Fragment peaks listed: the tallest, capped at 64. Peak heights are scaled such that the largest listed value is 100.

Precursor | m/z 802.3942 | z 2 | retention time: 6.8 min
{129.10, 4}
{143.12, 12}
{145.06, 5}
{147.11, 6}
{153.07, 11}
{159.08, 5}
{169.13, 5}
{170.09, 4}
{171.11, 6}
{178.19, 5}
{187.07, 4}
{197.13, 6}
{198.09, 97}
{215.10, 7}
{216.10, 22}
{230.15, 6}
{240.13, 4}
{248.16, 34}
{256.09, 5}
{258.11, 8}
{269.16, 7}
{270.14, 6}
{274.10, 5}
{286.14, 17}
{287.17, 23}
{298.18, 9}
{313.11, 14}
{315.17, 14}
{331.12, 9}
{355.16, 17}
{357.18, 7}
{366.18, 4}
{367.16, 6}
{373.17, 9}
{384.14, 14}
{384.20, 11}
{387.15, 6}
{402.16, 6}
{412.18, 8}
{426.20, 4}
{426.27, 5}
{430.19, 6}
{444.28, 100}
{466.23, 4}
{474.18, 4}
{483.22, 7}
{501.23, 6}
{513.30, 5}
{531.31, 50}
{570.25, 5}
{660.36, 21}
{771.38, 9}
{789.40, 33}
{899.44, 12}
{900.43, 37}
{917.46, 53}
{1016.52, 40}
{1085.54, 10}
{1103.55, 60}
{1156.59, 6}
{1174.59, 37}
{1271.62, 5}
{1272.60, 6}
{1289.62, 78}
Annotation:
147.11  y1
248.16  y2
444.28  y4
531.31  y5
660.36  y6
789.40  y7
917.46  y8
1016.52  y9
1103.55  y10
1174.59  y11
1289.62  y12
145.06  b2
216.10  b3
315.17  b4
430.19  b5
501.23  b6
129.10  y1-H2O
230.15  y2-H2O
426.27  y4-H2O
513.30  y5-H2O
771.38  y7-H2O
899.44  y8-H2O
900.43  y8-NH3
1085.54  y10-H2O
1156.59  y11-H2O
1272.60  y12-NH3
198.09  b3-H2O
412.18  b5-H2O
483.22  b6-H2O
570.25  b7-H2O
287.17  a4
143.12  int. AV-CO
159.08  int. SA
169.13  int. PV-CO
171.11  int. AV
187.07  int. DA
197.13  int. PV
215.10  int. VD
256.09  int. DAS-H2O
258.11  int. QE
274.10  int. DAS
286.14  int. AVD
298.18  int. PVT
357.18  int. VQE
373.17  int. SAVD
387.15  int. QEE
474.18  int. QEES
Best candidate: GSAVDASVQEESPVTK
Estimated probability: 99%
Mods: none
Precursor error: +0.1 ppm
Bonds covered: 13 of 15
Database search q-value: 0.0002
Order not fixed by the main ion series: G1-S2, P13-V14

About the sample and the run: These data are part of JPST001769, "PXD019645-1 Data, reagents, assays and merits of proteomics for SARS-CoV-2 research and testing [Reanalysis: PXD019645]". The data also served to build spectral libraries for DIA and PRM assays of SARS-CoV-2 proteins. The sample was digested using trypsin. Measured on Orbitrap Fusion Lumos.